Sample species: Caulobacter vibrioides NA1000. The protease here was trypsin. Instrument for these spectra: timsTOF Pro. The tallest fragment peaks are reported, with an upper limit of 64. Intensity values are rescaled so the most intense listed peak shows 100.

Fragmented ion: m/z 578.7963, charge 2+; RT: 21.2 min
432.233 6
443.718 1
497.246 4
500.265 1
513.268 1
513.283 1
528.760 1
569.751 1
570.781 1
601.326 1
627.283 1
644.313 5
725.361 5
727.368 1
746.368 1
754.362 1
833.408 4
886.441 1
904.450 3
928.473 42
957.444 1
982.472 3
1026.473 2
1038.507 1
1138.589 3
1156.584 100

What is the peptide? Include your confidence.
- LDQRPDWAR, probability 0.98

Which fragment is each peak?
  432.233 y3
  497.246 DQRP internal
  513.283 b4
  627.283 y5-NH3
  644.313 y5
  725.361 b6
  928.473 y7
  982.472 b8
  1026.473 y8-NH3
  1156.584 parent

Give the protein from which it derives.
Uronate isomerase (uxaC, B8H5V4), residues 470 to 478.

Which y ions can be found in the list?
y3, y5 and y7.

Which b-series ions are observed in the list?
b4, b6 and b8.

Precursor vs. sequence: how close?
The error is -0.4 ppm, given a calculated m/z of 578.7965.